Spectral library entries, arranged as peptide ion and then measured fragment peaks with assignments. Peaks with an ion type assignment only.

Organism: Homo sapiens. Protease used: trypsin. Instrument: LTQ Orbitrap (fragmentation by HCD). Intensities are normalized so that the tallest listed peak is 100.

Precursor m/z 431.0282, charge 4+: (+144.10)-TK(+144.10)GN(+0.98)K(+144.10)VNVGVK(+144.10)
  291.218:100% (y1)
  321.542:9% (b5+++)
  345.708:82% (b4++)
  354.564:11% (b6+++)
  390.287:33% (y2)
  392.579:71% (b7+++)
  426.772:20% (parent-NH3++++)
  427.022:15% (parent-NH3++++ 13C)
  444.609:10% (b9+++)
  447.309:98% (y3)
  481.809:9% (b5++)
  486.320:13% (int. K(+144.10)VN)
  492.651:12% (y10+++)
  516.349:24% (y7++)
  546.377:20% (y4)
  588.365:30% (b7++)
  660.421:13% (y5)
  666.414:10% (b9++)
  690.410:18% (b4)
ID confidence: 90%

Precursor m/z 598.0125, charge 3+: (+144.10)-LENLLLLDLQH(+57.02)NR
  110.071:8% (immonium H)
  145.109:23% (tag ion)
  175.118:11% (y1)
  258.192:16% (b1)
  272.135:10% (y2-NH3)
  289.162:9% (y2)
  362.696:11% (y5++)
  387.237:7% (b2)
  420.210:10% (y6++)
  476.749:9% (y7++)
  483.241:40% (y3)
  501.278:92% (b3)
  586.368:31% (a4)
  594.273:7% (y4-NH3)
  611.300:27% (y4)
  614.362:100% (b4)
  724.383:31% (y5)
  727.446:47% (b5)
  839.410:24% (y6)
ID confidence: 90%